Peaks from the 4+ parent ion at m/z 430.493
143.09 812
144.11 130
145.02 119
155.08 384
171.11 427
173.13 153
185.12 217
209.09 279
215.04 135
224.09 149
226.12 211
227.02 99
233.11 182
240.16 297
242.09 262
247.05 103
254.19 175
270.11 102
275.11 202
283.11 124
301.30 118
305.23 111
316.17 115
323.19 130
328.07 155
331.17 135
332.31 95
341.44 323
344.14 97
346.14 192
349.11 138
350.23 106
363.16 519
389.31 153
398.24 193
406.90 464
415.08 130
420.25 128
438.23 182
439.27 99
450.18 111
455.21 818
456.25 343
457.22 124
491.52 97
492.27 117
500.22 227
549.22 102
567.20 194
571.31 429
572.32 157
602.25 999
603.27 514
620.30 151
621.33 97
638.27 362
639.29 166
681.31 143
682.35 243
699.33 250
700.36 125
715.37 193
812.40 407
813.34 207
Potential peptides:
* SK(+8.01)VDEAVAVLQAHHAK(+8.01): 99%
Mods: a heavy SILAC label on K2 and a heavy SILAC label on K16
Formula: C62[13C]12H123N19[15N]4O23
Theoretical neutral mass: 1717.9446 Da
Share of listed intensity explained: 39%
Protein match: Polyadenylate-binding protein 4 (PABPC4, Q13310)
Protein positions: 614-629
Protein's organism: Homo sapiens
Measured neutral mass: 1717.943 Da
Fragment annotation:
155.08	y1
226.12	y2
363.16	y3
500.22	y4
571.31	y5
699.33	y6
812.40	y7
406.90	y7^2+
224.09	b2
323.19	b3
438.23	b4
567.20	b5
638.27	b6
209.09	y2-NH3
346.14	y3-NH3
681.31	y6-H2O
682.35	y6-NH3
549.22	b5-H2O
620.30	b6-H2O
572.32	y5 isotope
639.29	b6 isotope
700.36	y6 isotope
813.34	y7 isotope

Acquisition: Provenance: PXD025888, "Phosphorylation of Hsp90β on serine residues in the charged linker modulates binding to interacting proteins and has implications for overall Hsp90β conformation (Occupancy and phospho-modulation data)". Species: Homo sapiens. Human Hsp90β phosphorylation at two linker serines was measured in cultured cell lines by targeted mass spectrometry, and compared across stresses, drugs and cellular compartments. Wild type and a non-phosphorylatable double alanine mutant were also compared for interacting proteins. The mass spectrometer was Orbitrap Fusion. Expect fragment mass errors of up to 0.5 m/z.